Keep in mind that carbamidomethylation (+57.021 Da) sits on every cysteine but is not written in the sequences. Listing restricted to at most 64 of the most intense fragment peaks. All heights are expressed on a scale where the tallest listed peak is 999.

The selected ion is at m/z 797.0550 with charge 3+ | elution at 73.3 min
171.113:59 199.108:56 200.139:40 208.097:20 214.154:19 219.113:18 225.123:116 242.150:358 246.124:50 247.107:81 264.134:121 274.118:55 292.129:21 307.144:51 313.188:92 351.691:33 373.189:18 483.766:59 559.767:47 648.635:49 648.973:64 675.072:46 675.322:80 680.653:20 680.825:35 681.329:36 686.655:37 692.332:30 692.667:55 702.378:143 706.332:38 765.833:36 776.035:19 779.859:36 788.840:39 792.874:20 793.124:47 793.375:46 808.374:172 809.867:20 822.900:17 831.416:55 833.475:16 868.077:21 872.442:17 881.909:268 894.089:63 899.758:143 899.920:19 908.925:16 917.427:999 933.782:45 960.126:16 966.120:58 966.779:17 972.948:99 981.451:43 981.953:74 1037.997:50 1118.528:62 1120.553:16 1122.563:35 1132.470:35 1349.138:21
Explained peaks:
214.154 int LQ-28
219.113 int AF
242.150 int LQ
313.188 int LQA
351.691 y6^2+
692.332 y17^3+
692.667 y17^3+ iso1
702.378 y6
706.332 y11^2+
779.859 b13^2+
808.374 y13^2+
831.416 y7
881.909 y14^2+
908.925 y15-17^2+
917.427 y15^2+
972.948 y16-17^2+
981.451 y16^2+
981.953 y16^2+ iso1
1037.997 y17^2+
1122.563 y9
Sequences that fit:
1. (+42.01)-SGKLQAFGFCEYKEPESTLR - very likely
Modified residues: acetylation on the N-terminus
Molecular formula: C106H161N27O34S
Intensity explained: 57%
Bonds covered: 9 of 19
From protein: RNA-binding protein 25 (RBM25, P49756)
Protein positions: 123-142
Observed mass: 2388.143 Da
Residues whose order the peaks leave open: S1-K3, G8-F9, C10-E11, Y12-K13, P15-R20

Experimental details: The sample under study is from Homo sapiens. Sample conditions: strain: U2OS; treatment: hydroxyurea; time: 2 h; extract: His10-SUMO-2 conjugate purification (denaturing). Peptide fragmentation: HCD.